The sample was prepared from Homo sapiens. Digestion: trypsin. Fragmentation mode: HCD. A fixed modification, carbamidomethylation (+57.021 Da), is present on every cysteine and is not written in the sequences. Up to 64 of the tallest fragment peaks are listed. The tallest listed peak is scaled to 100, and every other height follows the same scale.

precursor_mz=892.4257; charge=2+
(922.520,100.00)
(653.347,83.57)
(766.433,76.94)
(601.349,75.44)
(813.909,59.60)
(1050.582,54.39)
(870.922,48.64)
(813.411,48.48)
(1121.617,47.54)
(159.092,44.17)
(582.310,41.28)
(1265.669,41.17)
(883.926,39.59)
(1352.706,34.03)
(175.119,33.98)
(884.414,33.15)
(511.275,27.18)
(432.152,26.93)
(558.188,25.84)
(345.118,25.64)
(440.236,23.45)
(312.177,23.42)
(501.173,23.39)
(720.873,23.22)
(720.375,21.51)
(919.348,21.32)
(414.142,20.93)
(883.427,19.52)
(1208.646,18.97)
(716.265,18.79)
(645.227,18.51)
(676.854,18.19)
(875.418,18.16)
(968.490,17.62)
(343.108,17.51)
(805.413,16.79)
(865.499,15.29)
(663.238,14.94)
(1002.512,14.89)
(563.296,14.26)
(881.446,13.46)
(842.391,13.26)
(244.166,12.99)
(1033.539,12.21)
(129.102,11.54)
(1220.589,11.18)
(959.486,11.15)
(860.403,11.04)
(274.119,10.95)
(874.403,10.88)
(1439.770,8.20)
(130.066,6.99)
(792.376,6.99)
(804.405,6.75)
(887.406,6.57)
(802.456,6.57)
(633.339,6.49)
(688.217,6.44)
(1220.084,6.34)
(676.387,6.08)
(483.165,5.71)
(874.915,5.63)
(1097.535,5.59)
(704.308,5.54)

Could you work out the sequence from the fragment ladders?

The 2+ precursor at m/z 892.4257 corresponds to a neutral mass of 1782.837 Da.

y series | from C-terminus | start H2O + H+ (19.018):
y1 175.119: +156.101 = R
y2 312.177: +137.058 = H
y3 440.236: +128.059 = Q
y4 511.275: +71.039 = A
y5 582.310: +71.035 = A
y6 653.347: +71.037 = A
y7 766.433: +113.086 = L/I
y8 865.499: +99.066 = V
y9 922.520: +57.021 = G
y10 1050.582: +128.062 = Q
y11 1121.617: +71.035 = A
y12 1208.646: +87.029 = S
y13 1265.669: +57.023 = G
y14 1352.706: +87.037 = S
Delta mass, final y ion to intact peptide (MH+): 431.14 = a gap of unknown composition

We read the b series from the N-terminus, starting from a proton (1.007):
b 345.118: +344.111 = a gap of unknown composition
b 432.152: +87.034 = S
b 663.238: +231.086 = a gap that could be A + C(+57.02)
b 919.348: +256.110 = possibly Q + Q

These steps get as far as {344.111}SSGSAQGVLAAAQHR, leaving the gaps open. Each L may be isoleucine.

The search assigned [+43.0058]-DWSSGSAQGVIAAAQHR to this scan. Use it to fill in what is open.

Gap 344.111 -> [+43.0058]-DW (344.112)
Peptide mass: 1782.840 Da (calculated).

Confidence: 99%
Annotation: 159.092 -> imm. W; 175.119 -> y1; 274.119 -> int(WS); 312.177 -> y2; 345.118 -> b2; 414.142 -> b3-H2O; 432.152 -> b3; 440.236 -> y3; 501.173 -> b4-H2O; 511.275 -> y4; 558.188 -> b5-H2O; 582.310 -> y5; 633.339 -> y13^2; 645.227 -> b6-H2O; 653.347 -> y6; 663.238 -> b6; 676.854 -> y14^2; 716.265 -> b7-H2O; 720.375 -> y15^2; 720.873 -> y15^2 13C; 766.433 -> y7; 804.405 -> y16-H2O^2; 813.411 -> y16^2; 813.909 -> y16^2 13C; 865.499 -> y8; 883.427 -> p-H2O^2; 883.926 -> p-H2O^2 13C; 919.348 -> b9; 922.520 -> y9; 1050.582 -> y10; 1121.617 -> y11; 1208.646 -> y12; 1265.669 -> y13; 1352.706 -> y14